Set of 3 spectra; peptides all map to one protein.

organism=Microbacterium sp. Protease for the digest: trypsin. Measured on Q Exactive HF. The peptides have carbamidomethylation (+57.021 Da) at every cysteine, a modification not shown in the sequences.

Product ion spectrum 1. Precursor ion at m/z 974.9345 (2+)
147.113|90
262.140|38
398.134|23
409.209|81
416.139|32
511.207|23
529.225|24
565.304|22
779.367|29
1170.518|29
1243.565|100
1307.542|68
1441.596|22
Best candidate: EGNDLIHEM[Oxidation]EEAGVFDK
P(correct): 99%
Interpreted peaks: 147.113 (y1); 262.140 (y2); 398.134 (b4-H2O); 409.209 (y3); 416.139 (b4); 511.207 (b5-H2O); 529.225 (b5); 565.304 (y5); 779.367 (b7); 1170.518 (y10); 1243.565 (y11-CH4SO); 1307.542 (y11); 1441.596 (b13)

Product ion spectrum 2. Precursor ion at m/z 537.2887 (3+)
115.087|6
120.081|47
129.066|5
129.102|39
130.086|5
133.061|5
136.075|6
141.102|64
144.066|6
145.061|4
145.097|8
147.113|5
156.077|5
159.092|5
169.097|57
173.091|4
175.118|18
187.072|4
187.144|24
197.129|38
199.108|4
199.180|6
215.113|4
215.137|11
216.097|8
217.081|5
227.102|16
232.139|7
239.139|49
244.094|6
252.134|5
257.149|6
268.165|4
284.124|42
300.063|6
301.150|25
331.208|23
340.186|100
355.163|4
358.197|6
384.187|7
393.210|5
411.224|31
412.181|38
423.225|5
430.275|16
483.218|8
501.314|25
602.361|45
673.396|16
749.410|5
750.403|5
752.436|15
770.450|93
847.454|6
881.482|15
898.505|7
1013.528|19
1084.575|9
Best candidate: [Acetyl]-TLTAPADQPATAVVGR
P(correct): 99%
Interpreted peaks: 141.102 (internal-AP-CO); 144.066 (b1); 145.097 (internal-TA-CO); 169.097 (internal-AP); 173.091 (internal-TA); 175.118 (y1); 187.072 (internal-AD); 187.144 (internal-LT-CO); 197.129 (internal-LT-H2O); 215.113 (y2-NH3); 215.137 (internal-LT); 216.097 (internal-DQ-CO); 232.139 (y2); 239.139 (b2-H2O); 244.094 (internal-DQ); 257.149 (b2); 284.124 (internal-PAD); 331.208 (y3); 340.186 (b3-H2O); 355.163 (internal-APAD); 358.197 (b3); 411.224 (b4-H2O); 412.181 (internal-PADQ); 430.275 (y4); 501.314 (y5); 602.361 (y6); 673.396 (y7); 752.436 (y8-H2O); 770.450 (y8); 881.482 (y9-NH3); 898.505 (y9); 1013.528 (y10); 1084.575 (y11)

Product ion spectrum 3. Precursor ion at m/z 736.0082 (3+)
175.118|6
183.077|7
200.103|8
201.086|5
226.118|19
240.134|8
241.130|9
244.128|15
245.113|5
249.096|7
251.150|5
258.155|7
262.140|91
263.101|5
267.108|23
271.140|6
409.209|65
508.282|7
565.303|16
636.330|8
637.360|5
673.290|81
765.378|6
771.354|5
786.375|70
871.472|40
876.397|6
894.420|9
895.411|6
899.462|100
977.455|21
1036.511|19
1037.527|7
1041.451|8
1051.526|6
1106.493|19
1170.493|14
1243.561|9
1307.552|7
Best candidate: TREGNDLIHEM[Oxidation]EEAGVFDK
P(correct): 99%
Interpreted peaks: 183.077 (internal-EA-H2O); 201.086 (internal-EA); 241.130 (b2-NH3); 244.128 (y2-H2O); 245.113 (y2-NH3); 251.150 (internal-IH); 258.155 (b2); 262.140 (y2); 263.101 (internal-FD); 267.108 (internal-HE); 409.209 (y3); 508.282 (y4); 565.303 (y5); 636.330 (y6); 673.290 (b6); 765.378 (y7); 786.375 (b7); 876.397 (y8-H2O); 894.420 (y8); 899.462 (b8); 977.455 (y9-CH4SO); 1036.511 (b9); 1041.451 (y9); 1106.493 (y10-CH4SO); 1170.493 (y10); 1243.561 (y11-CH4SO); 1307.552 (y11)

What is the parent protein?
F0F1 ATP synthase subunit beta (atpD, A0ACD4B2A3, Microbacterium maritypicum).

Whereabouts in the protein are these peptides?
TLTAPADQPATAVVGR (2-17), TREGNDLIHEMEEAGVFDK (202-220), EGNDLIHEMEEAGVFDK (204-220).

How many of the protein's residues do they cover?
The peptides include 35 of the 484 residues of the protein (7%).